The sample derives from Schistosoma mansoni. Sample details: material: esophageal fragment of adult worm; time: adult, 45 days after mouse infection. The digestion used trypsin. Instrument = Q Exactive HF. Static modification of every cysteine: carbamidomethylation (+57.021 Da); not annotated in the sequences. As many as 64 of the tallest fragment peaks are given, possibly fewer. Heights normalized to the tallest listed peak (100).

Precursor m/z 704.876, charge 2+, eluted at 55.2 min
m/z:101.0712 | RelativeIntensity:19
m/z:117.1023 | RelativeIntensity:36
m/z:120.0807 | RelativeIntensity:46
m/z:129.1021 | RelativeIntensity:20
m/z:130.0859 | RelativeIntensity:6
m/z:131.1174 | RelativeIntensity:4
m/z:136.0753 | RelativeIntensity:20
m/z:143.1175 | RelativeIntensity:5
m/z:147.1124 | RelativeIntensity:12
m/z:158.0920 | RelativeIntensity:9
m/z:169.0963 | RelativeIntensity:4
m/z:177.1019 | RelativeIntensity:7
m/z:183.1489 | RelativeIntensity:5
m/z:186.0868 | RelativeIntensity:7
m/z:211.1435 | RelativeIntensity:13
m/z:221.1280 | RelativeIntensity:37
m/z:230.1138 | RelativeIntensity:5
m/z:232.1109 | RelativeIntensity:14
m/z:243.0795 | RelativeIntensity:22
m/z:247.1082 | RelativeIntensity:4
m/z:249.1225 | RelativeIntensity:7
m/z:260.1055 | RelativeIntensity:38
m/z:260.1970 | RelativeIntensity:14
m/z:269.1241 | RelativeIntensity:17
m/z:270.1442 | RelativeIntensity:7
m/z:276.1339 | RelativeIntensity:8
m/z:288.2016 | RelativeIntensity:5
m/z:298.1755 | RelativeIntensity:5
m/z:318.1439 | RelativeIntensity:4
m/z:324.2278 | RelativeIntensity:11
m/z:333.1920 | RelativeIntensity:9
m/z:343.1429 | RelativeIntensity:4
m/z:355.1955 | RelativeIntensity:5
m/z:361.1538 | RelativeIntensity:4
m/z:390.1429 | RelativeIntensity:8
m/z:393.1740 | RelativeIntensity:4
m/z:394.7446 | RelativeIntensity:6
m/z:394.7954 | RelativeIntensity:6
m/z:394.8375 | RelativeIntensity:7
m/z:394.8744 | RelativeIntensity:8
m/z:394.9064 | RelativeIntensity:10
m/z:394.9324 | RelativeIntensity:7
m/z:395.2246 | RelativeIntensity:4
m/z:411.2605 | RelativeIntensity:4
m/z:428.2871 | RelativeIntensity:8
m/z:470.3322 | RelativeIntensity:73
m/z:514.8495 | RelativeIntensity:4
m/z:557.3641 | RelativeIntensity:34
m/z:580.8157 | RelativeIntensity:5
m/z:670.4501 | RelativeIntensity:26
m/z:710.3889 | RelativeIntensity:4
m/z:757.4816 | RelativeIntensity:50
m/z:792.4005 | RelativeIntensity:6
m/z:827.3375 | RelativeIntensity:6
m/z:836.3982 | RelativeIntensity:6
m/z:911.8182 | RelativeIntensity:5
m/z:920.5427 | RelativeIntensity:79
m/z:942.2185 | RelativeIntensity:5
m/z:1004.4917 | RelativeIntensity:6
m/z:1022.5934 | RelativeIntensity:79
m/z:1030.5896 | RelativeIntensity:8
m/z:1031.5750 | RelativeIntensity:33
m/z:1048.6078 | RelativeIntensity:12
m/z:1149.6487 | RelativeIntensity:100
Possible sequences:
1) VCTQYSLSPLLK: 0.99
Chemical formula: C63H105N15O19S
Calculated monoisotopic mass: 1407.7432 Da
Bonds covered: 9 of 11
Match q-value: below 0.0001
Protein: Protein jagunal 1 (G4VQM4)
Protein positions: 23-34
Order not fixed by the main ion series: V1-C2, P9-L10
Ion assignments: y_1 (147.1124) | y_2 (260.1970) | y_4 (470.3322) | y_5 (557.3641) | y_6 (670.4501) | y_7 (757.4816) | y_8 (920.5427) | y_9 (1048.6078) | y_10 (1149.6487) | b_2 (260.1055) | b_3 (361.1538) | y_1-H2O (129.1021) | y_1-NH3 (130.0859) | y_9-H2O (1030.5896) | y_9-NH3 (1031.5750) | b_3-H2O (343.1429) | a_2 (232.1109) | int PL-CO (183.1489) | int PL (211.1435) | int TQ (230.1138) | int LSP (298.1755) | int PLL (324.2278) | int CTQ (390.1429) | int TQY (393.1740) | int LSPL (411.2605) | imm. Q (101.0712) | imm. Y (136.0753)